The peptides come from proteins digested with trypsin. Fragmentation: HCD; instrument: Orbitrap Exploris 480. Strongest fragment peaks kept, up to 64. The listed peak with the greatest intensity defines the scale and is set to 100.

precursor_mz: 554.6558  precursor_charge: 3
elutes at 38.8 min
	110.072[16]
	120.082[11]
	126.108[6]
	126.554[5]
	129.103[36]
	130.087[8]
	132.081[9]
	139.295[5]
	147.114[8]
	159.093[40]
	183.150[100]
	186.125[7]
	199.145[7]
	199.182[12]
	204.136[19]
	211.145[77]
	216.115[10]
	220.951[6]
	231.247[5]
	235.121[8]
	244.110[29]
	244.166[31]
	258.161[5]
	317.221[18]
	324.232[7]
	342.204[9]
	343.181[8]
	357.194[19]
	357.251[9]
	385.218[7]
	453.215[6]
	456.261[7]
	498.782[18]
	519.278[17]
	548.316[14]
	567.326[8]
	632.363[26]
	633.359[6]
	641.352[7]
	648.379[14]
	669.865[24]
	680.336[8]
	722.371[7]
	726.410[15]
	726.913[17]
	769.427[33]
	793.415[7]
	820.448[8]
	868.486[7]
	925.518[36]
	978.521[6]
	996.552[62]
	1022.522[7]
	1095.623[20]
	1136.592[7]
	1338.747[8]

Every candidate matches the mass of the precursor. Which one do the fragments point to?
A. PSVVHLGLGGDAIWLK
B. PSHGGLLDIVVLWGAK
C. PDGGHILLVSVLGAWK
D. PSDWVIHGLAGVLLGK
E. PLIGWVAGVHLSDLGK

E = PLIGWVAGVHLSDLGK. The matched b and y ions number 1 for A, 1 for B, 1 for C, 3 for D and 19 for E.

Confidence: 99%
What each peak is:
H immonium 110.072
y1-H2O 129.103
y1-NH3 130.087
y1 147.114
W immonium 159.093
a2 183.150
y2-H2O 186.125
y2 204.136
b2 211.145
int(GW-CO) 216.115
int(GW) 244.110
y3 317.221
b3 324.232
int(GWV) 343.181
int(IGW) 357.194
y7++ 385.218
int(HLSD) 453.215
int(IGWV) 456.261
y10++ 498.782
y5 519.278
y11++ 548.316
b5 567.326
y6 632.363
y12++ 641.352
y13++ 669.865
y14++ 726.410
y14++ iso1 726.913
y7 769.427
y8 868.486
y9 925.518
y10 996.552
y11 1095.623